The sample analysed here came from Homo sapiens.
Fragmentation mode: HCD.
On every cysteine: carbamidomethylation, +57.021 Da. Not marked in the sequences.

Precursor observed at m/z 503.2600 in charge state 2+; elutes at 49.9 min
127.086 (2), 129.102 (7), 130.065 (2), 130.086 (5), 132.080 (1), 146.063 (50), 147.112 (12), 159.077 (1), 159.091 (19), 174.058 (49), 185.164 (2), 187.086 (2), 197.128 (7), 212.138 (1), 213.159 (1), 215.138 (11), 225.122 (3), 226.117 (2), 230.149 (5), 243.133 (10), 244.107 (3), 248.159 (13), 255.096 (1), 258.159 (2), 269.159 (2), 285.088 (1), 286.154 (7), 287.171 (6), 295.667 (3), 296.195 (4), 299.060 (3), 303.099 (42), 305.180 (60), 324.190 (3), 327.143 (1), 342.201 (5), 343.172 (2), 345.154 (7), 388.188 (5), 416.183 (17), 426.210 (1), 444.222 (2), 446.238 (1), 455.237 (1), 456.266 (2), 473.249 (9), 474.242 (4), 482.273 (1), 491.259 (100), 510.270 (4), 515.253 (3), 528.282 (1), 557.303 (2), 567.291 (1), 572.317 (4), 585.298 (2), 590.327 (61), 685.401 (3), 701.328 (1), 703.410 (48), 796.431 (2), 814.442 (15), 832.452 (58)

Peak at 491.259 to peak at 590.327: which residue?
They sit 99.068 apart, and that matches valine (V) (residue mass 99.068).

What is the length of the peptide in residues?
Residues: 8.

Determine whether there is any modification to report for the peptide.
Yes: acetylation on the N-terminus.

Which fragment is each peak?
129.102 is y1-H2O+, 130.086 is y1-NH3+, 146.063 is a1+, 147.112 is y1+, 159.077 is GT internal, 159.091 is imm(W), 174.058 is b1+, 185.164 is LV-CO internal, 213.159 is LV internal, 215.138 is EL-CO internal, 225.122 is EL-H2O internal, 230.149 is y2-H2O+, 243.133 is EL internal, 244.107 is WG internal, 248.159 is y2+, 258.159 is VW-CO internal, 285.088 is b2-H2O+, 286.154 is VW internal, 287.171 is y3-H2O+, 295.667 is y5++, 303.099 is b2+, 305.180 is y3+, 324.190 is ELV-H2O internal, 327.143 is WGT-H2O internal, 342.201 is ELV internal, 343.172 is VWG internal, 345.154 is WGT internal, 388.188 is a3+, 416.183 is b3+, 444.222 is VWGT internal, 473.249 is y4-H2O+, 491.259 is y4+, 515.253 is b4+, 528.282 is ELVW internal, 572.317 is y5-H2O+, 590.327 is y5+, 685.401 is y6-H2O+, 701.328 is b5+, 703.410 is y6+, 814.442 is y7-H2O+, 832.452 is y7+

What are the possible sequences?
{"(ac)-MELVWGTK": "probable, 90%"}

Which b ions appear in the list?
b1, b2, b3, b4 and b5.

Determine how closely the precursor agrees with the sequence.
m/z (calc) = 503.2573; error = +5.3 ppm.

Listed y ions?
y1, y2, y3, y4, y5, y6 and y7.

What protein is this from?
Ubiquitin carboxyl-terminal hydrolase MINDY-3 (MINDY3, Q9H8M7), residues 9 to 16.